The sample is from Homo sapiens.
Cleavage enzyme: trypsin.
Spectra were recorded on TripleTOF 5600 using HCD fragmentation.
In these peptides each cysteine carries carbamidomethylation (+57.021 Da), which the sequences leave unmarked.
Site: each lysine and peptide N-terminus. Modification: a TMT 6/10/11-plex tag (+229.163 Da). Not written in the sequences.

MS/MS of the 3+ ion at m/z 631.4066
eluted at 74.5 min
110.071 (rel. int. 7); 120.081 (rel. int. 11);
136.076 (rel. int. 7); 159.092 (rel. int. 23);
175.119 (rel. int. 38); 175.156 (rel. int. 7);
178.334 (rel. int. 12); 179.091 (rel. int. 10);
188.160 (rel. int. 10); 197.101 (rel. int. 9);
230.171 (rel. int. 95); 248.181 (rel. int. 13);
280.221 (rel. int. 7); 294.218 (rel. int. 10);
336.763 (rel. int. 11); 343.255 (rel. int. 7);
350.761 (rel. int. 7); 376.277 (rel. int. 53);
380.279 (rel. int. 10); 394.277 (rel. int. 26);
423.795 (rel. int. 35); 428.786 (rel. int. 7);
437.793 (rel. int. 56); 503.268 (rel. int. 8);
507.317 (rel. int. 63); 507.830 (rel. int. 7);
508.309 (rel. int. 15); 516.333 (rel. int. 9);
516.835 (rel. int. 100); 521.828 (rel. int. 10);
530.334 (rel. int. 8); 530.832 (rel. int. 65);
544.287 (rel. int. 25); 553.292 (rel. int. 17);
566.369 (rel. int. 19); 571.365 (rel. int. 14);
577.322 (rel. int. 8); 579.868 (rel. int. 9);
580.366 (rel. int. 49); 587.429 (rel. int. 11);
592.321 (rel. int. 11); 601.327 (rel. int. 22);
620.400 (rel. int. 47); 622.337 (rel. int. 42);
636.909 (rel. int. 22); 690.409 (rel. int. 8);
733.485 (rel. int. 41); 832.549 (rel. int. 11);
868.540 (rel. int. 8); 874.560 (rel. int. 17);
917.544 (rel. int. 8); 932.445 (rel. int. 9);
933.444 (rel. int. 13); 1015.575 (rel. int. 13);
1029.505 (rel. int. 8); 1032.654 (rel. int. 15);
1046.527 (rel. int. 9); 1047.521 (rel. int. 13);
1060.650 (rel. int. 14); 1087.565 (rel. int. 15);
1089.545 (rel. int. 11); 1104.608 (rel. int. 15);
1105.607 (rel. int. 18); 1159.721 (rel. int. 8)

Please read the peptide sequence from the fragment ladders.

The precursor m/z of 631.4066 at charge 3+ translates to a neutral mass of 1891.198 Da.

Reading from the C-terminal end, the y series starts at water plus a proton (19.018):
y1 376.277: +357.259 = K(+229.16)
y2 507.317: +131.040 = M
y3 620.400: +113.083 = L/I
y4 733.485: +113.085 = L/I
y5 832.549: +99.064 = V
Interval from the last y ion to the full peptide (MH+): 1059.66 = an unread stretch

The b-ion series, read from the N-terminus, with a start of 1.007 (one proton):
b1 587.429: +586.422 = K(+229.16) with the terminal +229.16
b? 1060.650: +473.221 = an unread stretch
b? 1159.721: +99.071 = V

Reading, N- to C-terminus: K[473.221]VLLMK (unresolved stretches are given as masses). Mass does not tell L from I, so L stands for either.

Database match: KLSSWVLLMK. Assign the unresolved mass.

The gap of 473.221 is LSSW, calculated 473.227.
The whole peptide comes to 1891.194 Da, against 1891.198 measured.

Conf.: 0.99
Peak identities:
mz,ion
159.092,imm. W
230.171,whole tag
294.218,b1++
350.761,b2++
376.277,y1+
394.277,b3++
428.786,b4-H2O++
437.793,b4++
507.317,y2+
521.828,b5-H2O++
530.832,b5++
571.365,b6-H2O++
580.366,b6++
587.429,b1+
620.400,y3+
636.909,b7++
733.485,y4+
832.549,y5+
1060.650,b5+
1159.721,b6+